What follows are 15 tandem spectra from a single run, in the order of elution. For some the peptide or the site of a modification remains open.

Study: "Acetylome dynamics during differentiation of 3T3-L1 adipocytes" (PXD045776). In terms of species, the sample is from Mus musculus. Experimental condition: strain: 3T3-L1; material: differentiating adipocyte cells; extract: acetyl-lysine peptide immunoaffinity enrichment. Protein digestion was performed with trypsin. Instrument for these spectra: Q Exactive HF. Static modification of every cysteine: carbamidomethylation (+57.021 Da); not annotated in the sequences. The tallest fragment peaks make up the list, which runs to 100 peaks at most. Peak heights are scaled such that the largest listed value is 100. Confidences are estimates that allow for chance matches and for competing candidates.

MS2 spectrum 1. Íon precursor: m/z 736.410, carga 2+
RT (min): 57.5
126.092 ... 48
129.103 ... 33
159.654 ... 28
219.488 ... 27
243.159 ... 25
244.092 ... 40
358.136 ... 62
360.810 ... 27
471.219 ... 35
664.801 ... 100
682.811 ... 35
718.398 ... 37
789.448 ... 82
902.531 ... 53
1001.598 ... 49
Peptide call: DGANIVIAAK[Acetyl]TTQK (confidence 0.90)
Fragment annotation:
y7 789.448
b4 358.136
y8 902.531
y9 1001.598
imm(K(ac)-17) 126.092
b3 244.092
b5 471.219
y1-18 129.103

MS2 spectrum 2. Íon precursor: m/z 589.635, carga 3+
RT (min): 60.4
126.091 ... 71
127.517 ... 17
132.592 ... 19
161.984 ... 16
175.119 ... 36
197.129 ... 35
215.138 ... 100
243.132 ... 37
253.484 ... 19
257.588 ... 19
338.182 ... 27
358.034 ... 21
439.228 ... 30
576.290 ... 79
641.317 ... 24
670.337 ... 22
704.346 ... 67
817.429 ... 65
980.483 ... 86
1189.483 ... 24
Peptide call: EIVSGMK[Acetyl]YIQHTYR (confidence 0.99)
Protein match: Rho GDP-dissociation inhibitor 1 (Arhgdia, Q99PT1)
Fragment annotation:
a2 215.138
y7 980.483
y4 576.290
imm(K(ac)-17) 126.091
y5 704.346
y6 817.429
b2 243.132
y1 175.119
y3 439.228
y2 338.182
y9^2 641.317

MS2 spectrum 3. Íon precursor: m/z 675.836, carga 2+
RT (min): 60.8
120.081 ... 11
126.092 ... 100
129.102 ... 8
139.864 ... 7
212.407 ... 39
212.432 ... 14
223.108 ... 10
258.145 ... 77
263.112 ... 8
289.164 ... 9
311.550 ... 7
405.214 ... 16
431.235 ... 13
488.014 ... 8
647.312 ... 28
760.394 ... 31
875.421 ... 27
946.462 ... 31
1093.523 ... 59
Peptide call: SK[Acetyl]FADLSEAANR (confidence 0.95)
Protein match: Vimentin (Vim, P20152)
Fragment annotation:
imm(K(ac)-17) 126.092
b2 258.145
y10 1093.523
y9 946.462
y7 760.394
y6 647.312
y8 875.421
b3 405.214
y4 431.235
imm(F) 120.081
y2 289.164

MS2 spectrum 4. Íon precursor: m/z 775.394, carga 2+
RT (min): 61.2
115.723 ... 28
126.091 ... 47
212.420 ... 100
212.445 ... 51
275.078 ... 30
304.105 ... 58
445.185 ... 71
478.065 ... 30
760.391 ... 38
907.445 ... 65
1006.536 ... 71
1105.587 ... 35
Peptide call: NCK[Acetyl]VVFSQQELR (confidence 0.90)
Protein match: Methionine-R-sulfoxide reductase B3, mitochondrial (Msrb3, Q8BU85)
Fragment annotation:
b3 445.185
y8 1006.536
y7 907.445
imm(K(ac)-17) 126.091
y6 760.391
y9 1105.587
b2 275.078

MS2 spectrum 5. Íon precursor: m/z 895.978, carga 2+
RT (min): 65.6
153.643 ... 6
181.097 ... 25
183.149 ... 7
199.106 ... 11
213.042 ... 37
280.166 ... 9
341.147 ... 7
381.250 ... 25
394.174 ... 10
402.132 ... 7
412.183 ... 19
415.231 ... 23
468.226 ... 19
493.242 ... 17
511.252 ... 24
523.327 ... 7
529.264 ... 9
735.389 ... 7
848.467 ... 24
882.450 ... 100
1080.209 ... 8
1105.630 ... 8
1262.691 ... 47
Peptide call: SGSPTVPIK[Acetyl]PPCIPNGK (confidence 0.60)
Fragment annotation:
y8 882.450
y11 1262.691
int PT-18 181.097
int PIK[Acetyl] 381.250
b6-18 511.252
y4 415.231
int PPCI 468.226
b5-18 412.183
int PT 199.106
b6 529.264
int PIK[Acetyl]PPC 735.389

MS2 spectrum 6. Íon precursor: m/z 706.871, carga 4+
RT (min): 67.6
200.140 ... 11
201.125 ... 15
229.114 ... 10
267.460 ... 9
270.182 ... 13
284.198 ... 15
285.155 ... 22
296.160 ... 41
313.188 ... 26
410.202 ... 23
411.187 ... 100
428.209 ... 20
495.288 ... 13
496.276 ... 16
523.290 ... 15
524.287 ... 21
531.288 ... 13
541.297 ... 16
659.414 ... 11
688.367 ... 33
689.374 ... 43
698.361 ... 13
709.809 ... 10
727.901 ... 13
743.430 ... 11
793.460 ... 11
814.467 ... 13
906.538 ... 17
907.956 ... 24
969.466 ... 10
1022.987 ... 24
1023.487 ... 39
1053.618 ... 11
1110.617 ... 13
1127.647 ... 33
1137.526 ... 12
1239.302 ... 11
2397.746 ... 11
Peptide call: AVIVK[Acetyl]NIDDGTSDRPYSHALVAGIDR (confidence 0.90)
Protein match: Large ribosomal subunit protein eL27 (Rpl27, P61358)
Fragment annotation:
y19^2 iso1 1023.487
y17^2 907.956
y19^2 1022.987
b3 284.198
y13^2 727.901
y8 814.467
y5 531.288
y7 743.430

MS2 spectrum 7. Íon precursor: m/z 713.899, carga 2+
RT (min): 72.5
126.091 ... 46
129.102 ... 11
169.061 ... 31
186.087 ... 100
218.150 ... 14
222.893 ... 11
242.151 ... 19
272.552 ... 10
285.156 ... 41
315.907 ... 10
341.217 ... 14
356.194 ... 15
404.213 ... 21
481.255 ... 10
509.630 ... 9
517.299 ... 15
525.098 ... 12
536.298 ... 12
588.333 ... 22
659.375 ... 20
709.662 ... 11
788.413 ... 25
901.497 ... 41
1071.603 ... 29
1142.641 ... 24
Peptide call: GQVAK[Acetyl]LEAALGEAK (confidence 0.99)
Protein match: Prelamin-A/C (Lmna, P48678)
Fragment annotation:
b2 186.087
imm(K(ac)-17) 126.091
b3 285.156
y9 901.497
b2-17 169.061
y10 1071.603
y8 788.413
y11 1142.641
y6 588.333
y4 404.213
y7 659.375
int AK[Acetyl] 242.151
b4 356.194
y5 517.299
y2 218.150
int VAK[Acetyl] 341.217
y10^2 536.298
y1-18 129.102

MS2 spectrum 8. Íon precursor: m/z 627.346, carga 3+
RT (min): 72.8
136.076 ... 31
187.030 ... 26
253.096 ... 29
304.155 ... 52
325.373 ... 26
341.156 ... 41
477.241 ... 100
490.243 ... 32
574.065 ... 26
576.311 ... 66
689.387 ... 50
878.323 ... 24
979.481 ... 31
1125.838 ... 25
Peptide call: LDK[Acetyl]SQIHDIVLVGGSTR (confidence 0.75); alternatively [Acetyl]-LDKSQIHDIVLVGGSTR (confidence 0.15)
Protein match: Heat shock cognate 71 kDa protein (Hspa8, P63017)
Fragment annotation, taking the likeliest candidate:
y5 477.241
y6 576.311
y7 689.387
b8^2 490.243
b8 979.481

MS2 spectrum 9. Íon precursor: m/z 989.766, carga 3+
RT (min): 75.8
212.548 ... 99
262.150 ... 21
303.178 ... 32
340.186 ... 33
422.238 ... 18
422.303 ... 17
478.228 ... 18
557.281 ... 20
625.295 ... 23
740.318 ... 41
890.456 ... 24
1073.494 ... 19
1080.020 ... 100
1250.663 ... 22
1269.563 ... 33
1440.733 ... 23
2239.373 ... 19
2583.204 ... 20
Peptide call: QPAIM[Oxidation]PGQSYGLEDGSCSYK[Acetyl]DFSESR (confidence 0.60)
Fragment annotation:
y6 740.318
y5 625.295
y2 262.150
b5 557.281
y8 1073.494
y4 478.228

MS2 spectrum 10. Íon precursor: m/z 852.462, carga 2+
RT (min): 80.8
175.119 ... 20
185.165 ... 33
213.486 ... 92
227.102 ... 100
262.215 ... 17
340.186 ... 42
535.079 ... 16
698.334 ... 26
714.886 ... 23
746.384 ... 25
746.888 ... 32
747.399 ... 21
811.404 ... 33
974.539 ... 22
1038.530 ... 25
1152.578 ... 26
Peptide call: VIPELNGK[Acetyl]LTGM[Oxidation]AFR (confidence 0.90)
Fragment annotation:
int IPE 340.186
a2 185.165
y7 811.404
y13^2 iso1 746.888
y6 698.334
y10 1152.578
y13^2 746.384
y9 1038.530
y9-64 974.539
y1 175.119

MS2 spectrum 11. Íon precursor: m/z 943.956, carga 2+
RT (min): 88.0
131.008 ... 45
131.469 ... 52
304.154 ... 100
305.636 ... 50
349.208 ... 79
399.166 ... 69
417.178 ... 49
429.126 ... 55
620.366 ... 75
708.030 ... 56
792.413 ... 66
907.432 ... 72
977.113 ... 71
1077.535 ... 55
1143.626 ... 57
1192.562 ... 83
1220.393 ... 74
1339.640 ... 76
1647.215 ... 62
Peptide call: EAFSLFDK[Acetyl]DGDGTITTK (confidence 0.90)
Fragment annotation:
y11 1192.562
y3 349.208
y12 1339.640
y6 620.366
y9 907.432
y8 792.413
y10 1077.535
b4-18 417.178

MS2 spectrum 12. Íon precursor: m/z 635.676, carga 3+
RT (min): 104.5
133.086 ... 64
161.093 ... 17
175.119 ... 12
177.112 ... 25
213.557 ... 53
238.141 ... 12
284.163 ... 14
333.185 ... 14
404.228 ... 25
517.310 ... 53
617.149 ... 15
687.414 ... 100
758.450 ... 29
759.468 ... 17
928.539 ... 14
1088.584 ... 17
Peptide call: STLTDSLVCK[Acetyl]AGIIASAR (confidence 0.90)
Protein match: Elongation factor 2 (Eef2, P58252)
Fragment annotation:
y7 687.414
y5 517.310
y8 758.450
y4 404.228
a2 161.093
y10 1088.584
b3-18 284.163
y3 333.185
y1 175.119

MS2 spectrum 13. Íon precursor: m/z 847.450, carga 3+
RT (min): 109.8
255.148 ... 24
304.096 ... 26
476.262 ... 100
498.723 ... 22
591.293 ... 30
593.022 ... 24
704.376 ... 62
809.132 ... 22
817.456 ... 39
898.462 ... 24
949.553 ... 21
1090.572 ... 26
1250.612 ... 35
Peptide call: LALHELK[Acetyl]TLTQCSWLLDGFPR (confidence 0.90)
Protein match: GTP:AMP phosphotransferase AK3, mitochondrial (Ak3, Q9WTP7)
Fragment annotation:
y4 476.262
y6 704.376
y7 817.456
y10 1250.612
y5 591.293
y9 1090.572
y2-17 255.148

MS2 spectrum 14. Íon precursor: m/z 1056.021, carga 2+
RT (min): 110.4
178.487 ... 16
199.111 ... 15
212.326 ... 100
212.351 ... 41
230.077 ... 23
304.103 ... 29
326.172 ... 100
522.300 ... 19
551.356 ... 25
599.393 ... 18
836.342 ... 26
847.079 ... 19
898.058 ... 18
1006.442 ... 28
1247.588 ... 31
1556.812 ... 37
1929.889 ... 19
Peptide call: DNPLDPVLAK[Acetyl]VAGDCLDEK (confidence 0.90)
Protein match: Leucine-rich repeat-containing protein 59 (Lrrc59, Q922Q8)
Fragment annotation:
int PLD 326.172
y14 1556.812
y11 1247.588
y9 1006.442
y7 836.342
int PVLAK[Acetyl] 551.356
b2 230.077

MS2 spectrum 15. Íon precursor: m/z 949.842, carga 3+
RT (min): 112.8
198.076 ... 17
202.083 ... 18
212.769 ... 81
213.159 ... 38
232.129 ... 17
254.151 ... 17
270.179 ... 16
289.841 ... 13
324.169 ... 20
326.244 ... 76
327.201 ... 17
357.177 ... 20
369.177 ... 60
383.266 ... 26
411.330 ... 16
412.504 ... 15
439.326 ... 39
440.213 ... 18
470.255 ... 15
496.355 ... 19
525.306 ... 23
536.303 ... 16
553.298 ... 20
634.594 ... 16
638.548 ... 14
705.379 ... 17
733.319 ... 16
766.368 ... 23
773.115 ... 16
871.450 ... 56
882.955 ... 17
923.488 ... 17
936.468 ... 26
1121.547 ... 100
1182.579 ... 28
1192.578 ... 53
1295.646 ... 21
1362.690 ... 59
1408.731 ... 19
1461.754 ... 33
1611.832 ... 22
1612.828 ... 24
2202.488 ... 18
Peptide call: VSHVSTGGGASLELLEGK[Acetyl]VLPGVDALSNV (confidence 0.90)
Protein match: Phosphoglycerate kinase 1 (Pgk1, P09411)
Fragment annotation:
y9 871.450
b13 1182.579
b14 1295.646
b3 324.169
b15 1408.731
b18^2 882.955
b19-18^2 923.488
y2 232.129